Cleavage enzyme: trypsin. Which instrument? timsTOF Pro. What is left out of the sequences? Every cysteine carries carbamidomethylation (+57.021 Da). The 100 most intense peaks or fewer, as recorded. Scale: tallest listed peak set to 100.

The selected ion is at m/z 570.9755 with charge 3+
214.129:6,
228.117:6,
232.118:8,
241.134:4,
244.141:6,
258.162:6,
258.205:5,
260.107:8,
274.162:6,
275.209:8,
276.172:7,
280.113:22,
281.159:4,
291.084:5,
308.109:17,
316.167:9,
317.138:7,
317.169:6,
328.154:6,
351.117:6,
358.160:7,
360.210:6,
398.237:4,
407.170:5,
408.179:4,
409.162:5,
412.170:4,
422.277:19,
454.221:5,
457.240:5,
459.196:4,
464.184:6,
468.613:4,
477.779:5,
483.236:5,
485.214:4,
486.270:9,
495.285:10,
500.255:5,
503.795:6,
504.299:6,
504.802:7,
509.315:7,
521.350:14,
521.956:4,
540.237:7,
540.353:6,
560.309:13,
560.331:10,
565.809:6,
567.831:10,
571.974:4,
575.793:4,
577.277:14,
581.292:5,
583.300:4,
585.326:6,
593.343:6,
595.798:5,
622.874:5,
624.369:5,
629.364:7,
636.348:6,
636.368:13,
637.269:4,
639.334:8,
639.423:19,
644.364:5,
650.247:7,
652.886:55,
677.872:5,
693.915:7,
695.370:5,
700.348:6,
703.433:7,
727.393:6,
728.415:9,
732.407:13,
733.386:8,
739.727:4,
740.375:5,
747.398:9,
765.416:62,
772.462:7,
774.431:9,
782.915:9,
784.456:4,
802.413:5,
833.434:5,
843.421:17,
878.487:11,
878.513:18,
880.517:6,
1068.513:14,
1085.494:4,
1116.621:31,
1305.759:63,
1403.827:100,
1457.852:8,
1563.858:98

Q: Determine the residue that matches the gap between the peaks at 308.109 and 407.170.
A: Here the gap is 99.061, a match for valine (V) with its residue mass of 99.068.

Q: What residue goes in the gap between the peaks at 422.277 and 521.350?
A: A difference of 99.073 is observed; it matches valine (V), residue mass 99.068.

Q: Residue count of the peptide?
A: Its length is 14 residues.

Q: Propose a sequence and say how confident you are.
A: FCVGLQKIEDVFKK
Confidence: 0.99
Not ruled out: none close

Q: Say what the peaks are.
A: 275.209 y2; 422.277 y3; 521.350 y4; 636.368 y5; 765.416 y6; 878.487 y7; 503.795 y8++; 567.831 y9++; 624.369 y10++; 652.886 y11++; 1403.827 y12; 468.613 y12+++; 1563.858 y13; 521.956 y13+++; 308.109 b2; 407.170 b3; 577.277 b5; 833.434 b7; 595.798 b10++; 782.915 b13++; 747.398 y6-H2O; 495.285 y8-NH3++; 1116.621 y9-H2O; 644.364 y11-NH3++; 693.915 y12-NH3++; 280.113 a2; 260.107 int. CV; 276.172 int. FK; 358.160 int. IED; 504.299 y8++ isotope; 504.802 y8++ 2nd isotope